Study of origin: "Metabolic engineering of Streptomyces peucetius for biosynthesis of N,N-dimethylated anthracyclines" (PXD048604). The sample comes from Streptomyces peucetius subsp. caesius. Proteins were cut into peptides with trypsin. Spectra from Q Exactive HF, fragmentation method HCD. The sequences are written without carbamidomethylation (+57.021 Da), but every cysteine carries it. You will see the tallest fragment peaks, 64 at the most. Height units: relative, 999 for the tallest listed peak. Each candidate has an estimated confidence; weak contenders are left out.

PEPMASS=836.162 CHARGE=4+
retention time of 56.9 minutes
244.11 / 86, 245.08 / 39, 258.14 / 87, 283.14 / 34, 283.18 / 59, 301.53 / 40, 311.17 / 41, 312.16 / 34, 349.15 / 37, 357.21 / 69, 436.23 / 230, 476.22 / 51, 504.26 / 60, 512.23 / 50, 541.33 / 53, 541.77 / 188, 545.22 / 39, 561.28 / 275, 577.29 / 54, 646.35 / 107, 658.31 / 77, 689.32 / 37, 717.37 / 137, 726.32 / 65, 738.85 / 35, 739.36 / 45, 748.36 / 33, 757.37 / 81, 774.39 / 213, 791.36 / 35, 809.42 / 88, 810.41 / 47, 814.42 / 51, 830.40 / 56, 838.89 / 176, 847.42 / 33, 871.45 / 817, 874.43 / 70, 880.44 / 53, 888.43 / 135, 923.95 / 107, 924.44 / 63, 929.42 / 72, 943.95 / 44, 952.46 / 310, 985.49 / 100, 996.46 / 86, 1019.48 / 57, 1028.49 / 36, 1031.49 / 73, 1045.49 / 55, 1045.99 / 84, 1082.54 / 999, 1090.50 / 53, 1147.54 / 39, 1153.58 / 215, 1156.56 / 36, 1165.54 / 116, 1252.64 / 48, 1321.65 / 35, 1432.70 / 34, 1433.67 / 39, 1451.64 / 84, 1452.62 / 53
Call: DEDGKIVGDVHPDVAEVAGWVAPNPGGVGPMTR
Confidence in the match: high, 99%
Calculated monoisotopic mass: 3340.6146 Da
Share of listed intensity explained: 76%
Bonds covered: 22 of 32
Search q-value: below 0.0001
Source protein: Bifunctional protein FolD (folD, A0ABY6IAA0)
Position in protein: 236-268
Observed mass: 3340.619 Da
Annotation: 244.11 int. GW | 245.08 b2 | 283.14 int. APN | 311.17 int. PGGV | 312.16 int. PDV | 436.23 y9 2+ | 504.26 y4 | 512.23 int. PDVAE | 541.77 y11 2+ | 545.22 b5 | 561.28 y5 | 577.29 y12 2+ | 658.31 b6 | 689.32 b13 2+ | 717.37 y7 | 738.85 b14 2+ | 739.36 b7-H2O | 757.37 b7 | 774.39 y8 | 838.89 b16 2+ | 871.45 y9 | 888.43 b17 2+ | 923.95 b18 2+ | 929.42 b9 | 943.95 b19-NH3 2+ | 952.46 b19 2+ | 985.49 y10 | 1028.49 b10 | 1045.49 b20 2+ | 1045.99 b20 2+ 13C | 1082.54 y11 | 1147.54 b11-H2O | 1153.58 y12 | 1165.54 b11 | 1252.64 y13